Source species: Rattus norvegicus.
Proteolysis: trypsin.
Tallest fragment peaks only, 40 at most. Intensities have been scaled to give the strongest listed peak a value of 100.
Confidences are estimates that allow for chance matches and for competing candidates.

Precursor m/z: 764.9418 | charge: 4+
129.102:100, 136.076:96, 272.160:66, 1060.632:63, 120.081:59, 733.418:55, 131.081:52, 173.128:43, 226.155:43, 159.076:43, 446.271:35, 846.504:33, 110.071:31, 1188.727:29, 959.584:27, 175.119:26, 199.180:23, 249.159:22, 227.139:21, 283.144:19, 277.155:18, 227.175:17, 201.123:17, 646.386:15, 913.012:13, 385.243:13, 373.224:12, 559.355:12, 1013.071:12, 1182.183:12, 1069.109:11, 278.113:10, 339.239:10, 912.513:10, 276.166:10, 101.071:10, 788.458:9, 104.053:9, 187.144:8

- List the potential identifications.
  SAILYFPKLSISGTYNLKTLLSSLGITR - 0.99

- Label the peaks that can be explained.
  120.081 imm(F), 131.081 a2, 136.076 imm(Y), 159.076 b2, 173.128 internal LS-28, 175.119 y1, 199.180 internal IL-28, 201.123 internal LS, 226.155 internal PK, 227.175 internal IL, 249.159 internal LY-28, 272.160 b3, 276.166 y2, 277.155 internal LY, 278.113 internal YN, 339.239 internal PKL, 373.224 internal FPK, 385.243 b4, 446.271 y4, 559.355 y5, 646.386 y6, 733.418 y7, 846.504 y8, 912.513 y17^2, 913.012 y17^2 13C, 959.584 y9, 1060.632 y10, 1069.109 y20^2, 1188.727 y11

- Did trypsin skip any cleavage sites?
  Number missed: 2, directly after K8 and K18.

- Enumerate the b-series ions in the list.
  b2, b3 and b4.

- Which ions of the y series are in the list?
  y1, y2, y4, y5, y6, y7, y8, y9, y10, y11, y17 and y20.

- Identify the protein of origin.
  Alpha-1-antiproteinase (Serpina1, P17475), residues 301 to 328.